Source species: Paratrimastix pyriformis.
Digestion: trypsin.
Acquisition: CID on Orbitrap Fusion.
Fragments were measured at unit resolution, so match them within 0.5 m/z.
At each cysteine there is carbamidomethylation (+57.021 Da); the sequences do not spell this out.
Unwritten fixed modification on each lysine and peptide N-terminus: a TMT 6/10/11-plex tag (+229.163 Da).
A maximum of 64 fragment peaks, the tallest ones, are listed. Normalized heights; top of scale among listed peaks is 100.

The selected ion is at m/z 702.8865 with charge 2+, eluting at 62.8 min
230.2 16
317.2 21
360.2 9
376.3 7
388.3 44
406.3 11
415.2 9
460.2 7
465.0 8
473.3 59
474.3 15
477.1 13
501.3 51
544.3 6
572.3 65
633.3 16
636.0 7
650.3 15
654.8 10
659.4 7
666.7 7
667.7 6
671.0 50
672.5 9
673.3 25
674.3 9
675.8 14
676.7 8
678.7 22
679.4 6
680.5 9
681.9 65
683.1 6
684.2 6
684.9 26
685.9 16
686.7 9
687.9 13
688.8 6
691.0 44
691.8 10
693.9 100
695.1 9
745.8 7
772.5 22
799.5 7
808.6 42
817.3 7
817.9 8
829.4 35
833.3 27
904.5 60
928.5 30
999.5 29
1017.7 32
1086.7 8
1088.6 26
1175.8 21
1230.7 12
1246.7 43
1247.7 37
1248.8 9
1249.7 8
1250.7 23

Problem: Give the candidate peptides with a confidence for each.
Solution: SALAEAGVASGSR
Chance of being right: 99%
Other possibilities: none

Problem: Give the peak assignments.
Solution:
693.9 → prec-H2O²⁺
572.3 → b_4
904.5 → y_10
473.3 → a_3
501.3 → b_3
388.3 → b_2
829.4 → b_7
1017.7 → y_11
928.5 → b_8
999.5 → b_9
833.3 → y_9
1088.6 → y_12
772.5 → b_6
317.2 → b_1
633.3 → y_7
477.1 → y_5
1230.7 → b_12
406.3 → y_4
360.2 → a_2
1086.7 → b_10
460.2 → y_5-NH3
544.3 → a_4